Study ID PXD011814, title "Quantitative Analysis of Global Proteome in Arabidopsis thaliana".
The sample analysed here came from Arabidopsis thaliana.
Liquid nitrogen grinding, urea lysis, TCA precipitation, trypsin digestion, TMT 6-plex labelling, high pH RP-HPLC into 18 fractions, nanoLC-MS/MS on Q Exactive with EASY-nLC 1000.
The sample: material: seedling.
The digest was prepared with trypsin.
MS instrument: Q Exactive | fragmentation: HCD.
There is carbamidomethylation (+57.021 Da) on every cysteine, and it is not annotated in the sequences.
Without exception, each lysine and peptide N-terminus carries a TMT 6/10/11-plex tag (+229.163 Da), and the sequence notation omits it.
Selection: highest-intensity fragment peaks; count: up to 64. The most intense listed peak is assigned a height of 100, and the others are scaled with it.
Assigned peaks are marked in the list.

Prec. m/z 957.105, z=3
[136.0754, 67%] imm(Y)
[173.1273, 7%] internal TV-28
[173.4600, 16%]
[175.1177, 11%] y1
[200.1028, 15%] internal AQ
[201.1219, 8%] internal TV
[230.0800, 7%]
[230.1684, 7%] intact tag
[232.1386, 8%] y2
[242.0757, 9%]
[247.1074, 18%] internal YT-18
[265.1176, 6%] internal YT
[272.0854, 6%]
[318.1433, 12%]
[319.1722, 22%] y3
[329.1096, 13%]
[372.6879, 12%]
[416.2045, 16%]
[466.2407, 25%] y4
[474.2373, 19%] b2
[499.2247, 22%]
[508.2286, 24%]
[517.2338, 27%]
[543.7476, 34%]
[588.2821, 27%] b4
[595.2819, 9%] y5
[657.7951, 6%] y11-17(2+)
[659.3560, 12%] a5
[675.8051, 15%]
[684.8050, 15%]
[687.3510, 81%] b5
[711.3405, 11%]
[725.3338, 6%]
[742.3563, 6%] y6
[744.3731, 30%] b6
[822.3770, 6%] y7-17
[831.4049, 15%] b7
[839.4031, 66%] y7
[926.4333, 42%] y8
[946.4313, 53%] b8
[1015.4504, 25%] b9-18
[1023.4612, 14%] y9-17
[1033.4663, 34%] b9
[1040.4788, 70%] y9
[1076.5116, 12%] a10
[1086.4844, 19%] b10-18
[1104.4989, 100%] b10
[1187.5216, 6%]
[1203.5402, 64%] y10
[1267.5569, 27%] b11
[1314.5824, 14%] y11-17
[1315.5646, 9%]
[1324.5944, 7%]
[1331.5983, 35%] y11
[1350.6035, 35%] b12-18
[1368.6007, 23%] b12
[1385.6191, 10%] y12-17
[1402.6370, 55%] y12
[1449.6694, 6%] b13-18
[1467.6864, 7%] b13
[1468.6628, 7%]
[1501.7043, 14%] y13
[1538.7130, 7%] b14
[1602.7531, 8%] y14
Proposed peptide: EDGGVGSDSAYTVAQYNSPFEFSGR
Reliability: near certain
Modified residues: only the fixed ones | Elemental formula: C122[13C]4H182N31[15N]O45 | Monoisotopic mass: 2868.3041 Da | Source protein: (thale cress) hypothetical protein (AXX17_At1g17890, A0A178W6J0) | Protein positions: 196-220 | Protein's organism: Arabidopsis thaliana | Precursor neutral mass: 2868.293 Da | Order not fixed by the main ion series: E1-D2